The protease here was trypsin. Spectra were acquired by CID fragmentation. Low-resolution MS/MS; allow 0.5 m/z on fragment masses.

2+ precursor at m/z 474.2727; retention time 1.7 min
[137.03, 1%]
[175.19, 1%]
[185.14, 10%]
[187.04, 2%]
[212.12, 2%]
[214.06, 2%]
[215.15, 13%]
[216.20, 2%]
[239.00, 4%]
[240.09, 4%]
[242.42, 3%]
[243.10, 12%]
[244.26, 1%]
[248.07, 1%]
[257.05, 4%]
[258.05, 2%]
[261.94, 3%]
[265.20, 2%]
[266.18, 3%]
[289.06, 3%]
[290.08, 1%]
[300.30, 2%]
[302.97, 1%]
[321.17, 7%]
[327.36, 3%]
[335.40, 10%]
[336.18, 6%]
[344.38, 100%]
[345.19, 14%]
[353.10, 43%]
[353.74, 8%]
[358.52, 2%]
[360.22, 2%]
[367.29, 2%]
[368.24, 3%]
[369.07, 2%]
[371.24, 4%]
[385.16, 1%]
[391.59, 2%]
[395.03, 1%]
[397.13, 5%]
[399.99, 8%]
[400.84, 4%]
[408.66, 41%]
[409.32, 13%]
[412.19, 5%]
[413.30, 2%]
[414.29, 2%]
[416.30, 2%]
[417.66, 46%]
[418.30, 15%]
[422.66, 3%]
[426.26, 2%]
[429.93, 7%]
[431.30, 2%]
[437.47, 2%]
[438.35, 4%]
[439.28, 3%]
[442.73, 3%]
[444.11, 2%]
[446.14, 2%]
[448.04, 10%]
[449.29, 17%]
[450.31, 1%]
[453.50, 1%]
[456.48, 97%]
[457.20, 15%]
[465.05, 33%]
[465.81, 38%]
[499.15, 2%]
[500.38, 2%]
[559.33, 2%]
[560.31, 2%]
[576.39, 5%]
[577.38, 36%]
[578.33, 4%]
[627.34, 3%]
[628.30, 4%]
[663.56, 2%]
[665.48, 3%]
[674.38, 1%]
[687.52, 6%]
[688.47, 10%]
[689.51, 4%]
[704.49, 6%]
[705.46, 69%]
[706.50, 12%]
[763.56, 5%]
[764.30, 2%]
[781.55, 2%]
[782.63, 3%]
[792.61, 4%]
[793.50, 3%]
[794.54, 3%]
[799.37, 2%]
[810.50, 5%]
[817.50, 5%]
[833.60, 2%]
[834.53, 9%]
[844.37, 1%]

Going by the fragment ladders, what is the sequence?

The precursor's neutral mass is 946.531 Da, given m/z 474.2727 and charge 2+.

y ions, from the C-terminus, starting at water plus a proton (19.018):
y 185.14: +166.12 = an open gap
y 321.17: +136.03 = an open gap
y 449.29: +128.12 = K/Q
y 577.38: +128.09 = K/Q
y 705.46: +128.08 = K/Q
y 834.53: +129.07 = E
Final y -> MH+: 113.01 = L/I

Starting from a proton (1.007), the b series reads from the N-terminus:
b2 243.10: +242.09 = tentatively E + L/I, or K/Q + N, order unknown
b3 371.24: +128.14 = K/Q
b5 627.34: +256.10 = maybe K/Q + K/Q
b 763.56: +136.22 = an open gap
Final b -> MH+ less water: 165.97 = an open gap

From these steps alone: LE(K/Q)(K/Q)(K/Q)<136.22><166.12>. L = Leu or Ile.

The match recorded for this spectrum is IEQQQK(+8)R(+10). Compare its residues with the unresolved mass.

- K(+8): calculated 136.109, observed 136.22
- R(+10): calculated 166.109, observed 166.12
Calculated mass 946.531 Da; observed 946.531 Da.

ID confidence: very high, 99%
Fragment matches: 705.46 y5 | 417.66 y6(2+) | 353.10 b3-H2O or y5(2+) | 577.38 y4 | 465.05 precursor-H2O(2+) | 449.29 y3 | 215.15 a2 | 243.10 b2 | 706.50 y5 M+1 | 688.47 y5-NH3 | 185.14 y1 | 834.53 y6 | 321.17 y2 | 817.50 y6-NH3 | 763.56 b6 | 689.51 y5-NH3 M+1 | 371.24 b3 | 578.33 y4 M+1 | 627.34 b5 | 559.33 y4-H2O | 431.30 y3-H2O | 450.31 y3 M+1